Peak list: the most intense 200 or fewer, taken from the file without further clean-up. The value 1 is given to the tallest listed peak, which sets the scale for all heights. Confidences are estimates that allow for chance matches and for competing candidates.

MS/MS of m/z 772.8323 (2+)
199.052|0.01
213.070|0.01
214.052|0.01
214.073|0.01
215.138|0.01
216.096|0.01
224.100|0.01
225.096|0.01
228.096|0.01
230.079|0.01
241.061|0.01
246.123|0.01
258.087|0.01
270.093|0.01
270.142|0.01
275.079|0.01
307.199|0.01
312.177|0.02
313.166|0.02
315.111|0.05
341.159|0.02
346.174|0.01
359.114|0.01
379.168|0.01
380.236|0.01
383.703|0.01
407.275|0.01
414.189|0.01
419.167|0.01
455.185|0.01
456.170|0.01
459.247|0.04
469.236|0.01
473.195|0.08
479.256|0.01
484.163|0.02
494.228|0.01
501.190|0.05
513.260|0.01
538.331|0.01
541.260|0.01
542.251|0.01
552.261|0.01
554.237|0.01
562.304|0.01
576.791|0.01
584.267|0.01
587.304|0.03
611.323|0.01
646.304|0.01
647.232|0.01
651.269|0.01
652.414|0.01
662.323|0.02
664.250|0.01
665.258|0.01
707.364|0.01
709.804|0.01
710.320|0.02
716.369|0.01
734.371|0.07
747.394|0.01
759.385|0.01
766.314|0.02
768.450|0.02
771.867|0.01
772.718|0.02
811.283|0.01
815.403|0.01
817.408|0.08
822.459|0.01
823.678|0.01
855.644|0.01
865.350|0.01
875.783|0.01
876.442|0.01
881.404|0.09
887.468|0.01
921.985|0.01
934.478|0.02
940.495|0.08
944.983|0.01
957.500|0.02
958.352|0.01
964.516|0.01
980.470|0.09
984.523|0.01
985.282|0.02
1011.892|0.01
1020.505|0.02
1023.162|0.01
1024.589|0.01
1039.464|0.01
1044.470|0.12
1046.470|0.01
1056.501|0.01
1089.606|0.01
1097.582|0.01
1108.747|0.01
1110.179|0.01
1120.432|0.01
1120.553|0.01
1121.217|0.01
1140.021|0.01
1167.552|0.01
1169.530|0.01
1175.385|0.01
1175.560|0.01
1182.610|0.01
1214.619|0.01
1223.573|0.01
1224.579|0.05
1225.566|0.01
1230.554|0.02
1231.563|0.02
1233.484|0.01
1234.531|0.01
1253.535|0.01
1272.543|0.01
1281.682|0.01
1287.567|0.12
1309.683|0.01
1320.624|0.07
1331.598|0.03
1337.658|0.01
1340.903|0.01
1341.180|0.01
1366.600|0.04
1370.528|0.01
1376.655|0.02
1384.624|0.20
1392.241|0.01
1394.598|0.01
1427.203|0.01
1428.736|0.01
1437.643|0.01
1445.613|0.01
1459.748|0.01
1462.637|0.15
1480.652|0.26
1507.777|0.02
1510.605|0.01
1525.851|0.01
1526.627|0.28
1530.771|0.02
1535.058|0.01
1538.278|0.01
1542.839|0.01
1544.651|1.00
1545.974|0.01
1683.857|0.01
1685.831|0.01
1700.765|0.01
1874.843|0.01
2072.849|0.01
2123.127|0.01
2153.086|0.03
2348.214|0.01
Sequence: C[+57.0215]PGWYM[+15.9949]FQFHR
Estimated confidence: 99%
Mods: carbamidomethylation on C1 and oxidation on M6 | Matched intensity: 52% | Protein match: DNA (cytosine-5)-methyltransferase 3-like (Dnmt3l, Q9CWR8) | Residues: 291-301 | Taxon: Mus musculus | Measured neutral mass: 1543.650 Da
Marked peaks: {"1544.651": "precursor", "1384.624": "y10", "1287.567": "y9", "1044.470": "y7", "980.470": "y7-CH4SO", "881.404": "y6", "817.408": "y6-CH4SO", "473.195": "a4", "1320.624": "y10-CH4SO", "734.371": "y5", "315.111": "b3", "501.190": "b4", "459.247": "y3", "587.304": "y4", "312.177": "y2", "1230.554": "y8", "341.159": "internal PGW", "1231.563": "y8 isotope", "1223.573": "y9-CH4SO", "811.283": "b6", "664.250": "b5", "258.087": "b2", "1233.484": "b9", "958.352": "b7", "1370.528": "b10"}

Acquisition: The material is from Mus musculus. Conditions of this sample: treatment: proximity-dependent biotinylation of Lima1 interactors; extract: anti-biotin antibody enrichment of biotinylated peptides. The peptides result from digestion with trypsin. Note that the instrument was timsTOF Pro. Note that fragments of known charge are reported as if singly charged.